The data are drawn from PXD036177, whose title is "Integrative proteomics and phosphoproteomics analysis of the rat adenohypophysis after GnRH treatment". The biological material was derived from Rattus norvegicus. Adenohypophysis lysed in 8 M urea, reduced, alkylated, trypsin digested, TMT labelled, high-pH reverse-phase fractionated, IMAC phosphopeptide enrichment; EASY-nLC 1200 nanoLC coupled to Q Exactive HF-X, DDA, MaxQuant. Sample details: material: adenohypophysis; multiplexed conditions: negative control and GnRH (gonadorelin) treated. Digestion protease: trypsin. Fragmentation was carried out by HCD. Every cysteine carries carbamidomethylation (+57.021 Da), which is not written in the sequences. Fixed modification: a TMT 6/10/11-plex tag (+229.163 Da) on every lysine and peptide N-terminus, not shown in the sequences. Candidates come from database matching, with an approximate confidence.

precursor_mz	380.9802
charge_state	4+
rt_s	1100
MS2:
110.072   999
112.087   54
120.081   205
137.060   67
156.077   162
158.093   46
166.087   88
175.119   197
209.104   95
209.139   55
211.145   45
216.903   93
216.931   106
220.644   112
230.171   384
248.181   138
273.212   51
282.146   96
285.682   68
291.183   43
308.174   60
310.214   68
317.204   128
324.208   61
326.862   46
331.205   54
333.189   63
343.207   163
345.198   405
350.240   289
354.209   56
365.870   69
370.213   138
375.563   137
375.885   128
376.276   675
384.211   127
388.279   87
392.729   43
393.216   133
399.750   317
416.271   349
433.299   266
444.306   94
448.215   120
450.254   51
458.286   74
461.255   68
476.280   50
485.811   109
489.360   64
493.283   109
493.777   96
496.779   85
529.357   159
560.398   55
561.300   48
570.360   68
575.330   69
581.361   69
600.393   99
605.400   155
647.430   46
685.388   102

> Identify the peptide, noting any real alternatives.
SVIAHVDHGK
Est. probability: 99%
Next best: none in contention

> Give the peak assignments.
m/z 110.072: imm(H)
m/z 230.171: whole tag
m/z 285.682: y3++
m/z 308.174: int. AHV
m/z 317.204: b1+
m/z 376.276: y1+
m/z 384.211: y5-NH3++
m/z 388.279: a2+
m/z 392.729: y5++
m/z 416.271: b2+
m/z 433.299: y2+
m/z 461.255: y6++
m/z 476.280: b7++
m/z 496.779: y7++
m/z 529.357: b3+
m/z 570.360: y3+
m/z 600.393: b4+
m/z 685.388: y4+

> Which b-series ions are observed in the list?
b1, b2, b3, b4 and b7.